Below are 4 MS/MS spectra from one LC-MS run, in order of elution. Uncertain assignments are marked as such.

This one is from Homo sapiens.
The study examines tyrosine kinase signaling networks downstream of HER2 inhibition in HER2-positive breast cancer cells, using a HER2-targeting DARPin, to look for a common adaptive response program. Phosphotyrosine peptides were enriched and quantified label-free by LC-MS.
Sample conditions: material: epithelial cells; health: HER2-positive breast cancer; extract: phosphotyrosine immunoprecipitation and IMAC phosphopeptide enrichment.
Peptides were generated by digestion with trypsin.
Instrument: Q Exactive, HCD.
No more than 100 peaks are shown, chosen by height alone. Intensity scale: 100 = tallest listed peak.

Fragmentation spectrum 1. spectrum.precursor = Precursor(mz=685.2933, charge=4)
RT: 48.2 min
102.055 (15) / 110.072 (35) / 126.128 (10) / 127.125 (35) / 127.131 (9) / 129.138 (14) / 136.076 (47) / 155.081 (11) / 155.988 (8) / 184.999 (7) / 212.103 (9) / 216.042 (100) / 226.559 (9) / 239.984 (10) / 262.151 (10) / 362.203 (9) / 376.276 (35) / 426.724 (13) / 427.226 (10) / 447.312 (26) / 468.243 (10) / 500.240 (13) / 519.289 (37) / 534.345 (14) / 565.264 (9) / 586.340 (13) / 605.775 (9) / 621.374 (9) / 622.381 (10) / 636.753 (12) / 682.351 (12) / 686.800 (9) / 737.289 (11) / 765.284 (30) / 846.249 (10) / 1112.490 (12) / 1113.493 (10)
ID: (+229.16)-GLGEHEM(+15.99)EEDEEDY(+79.97)ESSAK(+229.16)
Probability: 0.90
Mass error: +3.1 ppm
From protein: Leucyl-cystinyl aminopeptidase (LNPEP, Q9UIQ6)
Fragment matches: immonium E at 102.06, immonium H at 110.07, tag reporter at 126.13, tag reporter at 127.13, tag reporter at 127.13, tag reporter at 129.14, immonium Y at 136.08, immonium Y(ph) at 216.04, b5++ at 362.20, y1 at 376.28, b6++ at 426.72, b6++ isotope at 427.23, y2 at 447.31, b7++ at 500.24, y3 at 534.35, b4 at 586.34, y4 at 621.37

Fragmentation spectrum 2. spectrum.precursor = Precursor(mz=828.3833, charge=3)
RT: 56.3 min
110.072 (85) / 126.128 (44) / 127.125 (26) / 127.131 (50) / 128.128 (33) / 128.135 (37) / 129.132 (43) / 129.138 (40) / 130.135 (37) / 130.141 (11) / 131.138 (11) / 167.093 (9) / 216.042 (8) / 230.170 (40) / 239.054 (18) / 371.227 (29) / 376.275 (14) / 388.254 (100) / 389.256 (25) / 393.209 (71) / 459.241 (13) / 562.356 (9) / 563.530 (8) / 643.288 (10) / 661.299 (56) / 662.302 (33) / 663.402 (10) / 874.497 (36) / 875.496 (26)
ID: (+229.16)-NDSDPTY(+79.97)GQQGHPNTWK(+229.16)
Probability: 0.75
Alternative assignments: (+229.16)-NDSDPT(+79.97)YGQQGHPNTWK(+229.16) (confidence 0.15)
From protein: Lipoma-preferred partner (LPP, Q93052)
Fragment matches, assuming the first: immonium H at 110.07, tag reporter at 126.13, tag reporter at 127.13, tag reporter at 127.13, tag reporter at 128.13, tag reporter at 128.14, tag reporter at 129.13, tag reporter at 129.14, tag reporter at 130.14, tag reporter at 130.14, tag reporter at 131.14, immonium Y(ph) at 216.04, cleaved tag at 230.17, y1 at 376.28, b2 at 459.24, y2 at 562.36, b4-H2O at 643.29, b4 at 661.30, b4 isotope at 662.30, y3 at 663.40, y5 at 874.50, y5 isotope at 875.50

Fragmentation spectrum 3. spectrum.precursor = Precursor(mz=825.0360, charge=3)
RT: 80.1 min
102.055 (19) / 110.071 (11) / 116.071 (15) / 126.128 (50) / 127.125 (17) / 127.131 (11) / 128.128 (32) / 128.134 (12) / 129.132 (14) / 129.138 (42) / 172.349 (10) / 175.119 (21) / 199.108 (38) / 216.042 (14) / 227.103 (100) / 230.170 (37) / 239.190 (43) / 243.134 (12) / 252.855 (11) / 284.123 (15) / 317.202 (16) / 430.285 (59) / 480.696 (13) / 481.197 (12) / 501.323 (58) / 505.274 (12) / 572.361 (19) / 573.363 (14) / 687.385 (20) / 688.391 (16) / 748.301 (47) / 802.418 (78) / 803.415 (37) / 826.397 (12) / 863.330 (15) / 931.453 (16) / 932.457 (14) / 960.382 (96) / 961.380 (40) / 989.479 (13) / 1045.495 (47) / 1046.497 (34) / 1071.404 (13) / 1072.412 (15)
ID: (+229.16)-SLAADDEGGPELEPDY(+79.97)GTATR
Probability: 0.99
Mass error: -1.4 ppm
From protein: Splicing regulator ARVCF (ARVCF, O00192)
Fragment matches: immonium E at 102.06, tag reporter at 126.13, tag reporter at 127.13, tag reporter at 127.13, tag reporter at 128.13, tag reporter at 128.13, tag reporter at 129.13, tag reporter at 129.14, y1 at 175.12, internal PE-CO at 199.11, immonium Y(ph) at 216.04, internal PE at 227.10, cleaved tag at 230.17, internal EL at 243.13, internal GPE at 284.12, b1 at 317.20, b2 at 430.29, y8++ at 480.70, y8++ isotope at 481.20, b3 at 501.32, y5 at 505.27, b4 at 572.36, b4 isotope at 573.36, b5 at 687.39, b5 isotope at 688.39, y6 at 748.30, b6 at 802.42, b6 isotope at 803.42, y7 at 863.33, b7 at 931.45, b7 isotope at 932.46, y8 at 960.38, y8 isotope at 961.38, b9 at 1045.50, b9 isotope at 1046.50, y9-H2O at 1071.40, y9-H2O isotope at 1072.41

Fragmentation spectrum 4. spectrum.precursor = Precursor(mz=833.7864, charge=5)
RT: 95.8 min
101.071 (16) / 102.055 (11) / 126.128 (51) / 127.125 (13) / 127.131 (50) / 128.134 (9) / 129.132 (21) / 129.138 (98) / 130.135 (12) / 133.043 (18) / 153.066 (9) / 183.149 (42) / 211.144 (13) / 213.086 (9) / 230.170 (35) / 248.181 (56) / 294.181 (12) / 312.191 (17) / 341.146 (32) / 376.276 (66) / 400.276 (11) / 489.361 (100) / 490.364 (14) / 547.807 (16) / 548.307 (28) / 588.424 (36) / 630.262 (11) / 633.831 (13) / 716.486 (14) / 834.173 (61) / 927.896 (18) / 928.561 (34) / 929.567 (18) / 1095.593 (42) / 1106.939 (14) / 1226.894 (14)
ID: (+229.16)-GIHNFRAS(+79.97)GDY(+79.97)DNDC(+57.02)TNPITPLC(+57.02)TQPDQVIK(+229.16)
Probability: 0.45
Alternative assignments: (+229.16)-GIHNFRAS(+79.97)GDYDNDC(+57.02)TNPIT(+79.97)PLC(+57.02)TQPDQVIK(+229.16) (confidence 0.25); (+229.16)-GIHNFRAS(+79.97)GDYDNDC(+57.02)T(+79.97)NPITPLC(+57.02)TQPDQVIK(+229.16) (confidence 0.10); (+229.16)-GIHNFRAS(+79.97)GDYDNDC(+57.02)TNPITPLC(+57.02)T(+79.97)QPDQVIK(+229.16) (confidence 0.05)
From protein: WD repeat-containing protein 48 (WDR48, Q8TAF3)
Fragment matches, assuming the first: immonium Q at 101.07, tag reporter at 126.13, tag reporter at 127.13, tag reporter at 127.13, tag reporter at 128.13, tag reporter at 129.13, tag reporter at 129.14, tag reporter at 130.14, immonium C(cam) at 133.04, internal PI-CO at 183.15, internal PI at 211.14, internal PD at 213.09, cleaved tag at 230.17, internal PIT-H2O at 294.18, internal PIT at 312.19, internal QPD at 341.15, y1 at 376.28, b2 at 400.28, y2 at 489.36, y2 isotope at 490.36, b8-H3PO4++ at 547.81, y3 at 588.42, b10-H3PO4++ at 633.83, y4 at 716.49, y6 at 928.56, y6 isotope at 929.57